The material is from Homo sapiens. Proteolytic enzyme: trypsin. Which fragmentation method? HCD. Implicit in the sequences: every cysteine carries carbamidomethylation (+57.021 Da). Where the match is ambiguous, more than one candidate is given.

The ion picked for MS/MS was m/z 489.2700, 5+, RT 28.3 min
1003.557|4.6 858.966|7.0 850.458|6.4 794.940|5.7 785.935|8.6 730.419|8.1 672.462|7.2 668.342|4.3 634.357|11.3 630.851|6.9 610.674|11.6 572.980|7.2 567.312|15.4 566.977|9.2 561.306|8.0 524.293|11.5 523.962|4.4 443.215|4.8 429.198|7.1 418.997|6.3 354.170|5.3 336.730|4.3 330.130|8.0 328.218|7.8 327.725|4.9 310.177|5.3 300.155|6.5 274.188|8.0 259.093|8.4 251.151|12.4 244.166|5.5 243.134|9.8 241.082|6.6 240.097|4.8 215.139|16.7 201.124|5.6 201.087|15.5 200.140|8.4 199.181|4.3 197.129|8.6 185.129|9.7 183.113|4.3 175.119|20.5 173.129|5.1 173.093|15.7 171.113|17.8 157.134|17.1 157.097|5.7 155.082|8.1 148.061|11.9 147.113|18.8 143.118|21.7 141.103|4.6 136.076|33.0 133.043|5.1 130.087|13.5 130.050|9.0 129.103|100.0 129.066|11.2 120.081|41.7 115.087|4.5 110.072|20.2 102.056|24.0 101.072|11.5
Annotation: 147.113 [y_1], 336.730 [y_5^2], 1003.557 [y_8], 630.851 [y_10^2], 730.419 [y_12^2], 858.966 [y_14^2], 572.980 [y_14^3], 610.674 [y_15^3], 634.357 [y_16^3], 171.113 [b_2], 300.155 [b_3], 429.198 [b_4], 129.103 [y_1-18], 130.087 [y_1-17], 200.140 [y_3-17^2], 328.218 [y_5-17^2], 785.935 [y_13-17^2], 850.458 [y_14-17^2], 143.118 [a_2], 330.130 [internal AEE], 443.215 [internal AEEL], 101.072 [Imm-Q], 102.056 [Imm-E]
Best match: VAEELALEQAKKESEDQKRLK
How sure: 0.99
Mods: none
Molecular formula: C104H180N30O37
Explained intensity: 44%
Bonds covered: 11 of 20
Protein match: MICOS complex subunit MIC19 (CHCHD3, Q9NX63)
Protein positions: 66-86
Precursor neutral mass: 2441.314 Da
Residues whose order the peaks leave open: V1-A2, E8-Q9, A10-K11, K12-E13, S14-D16, Q17-L20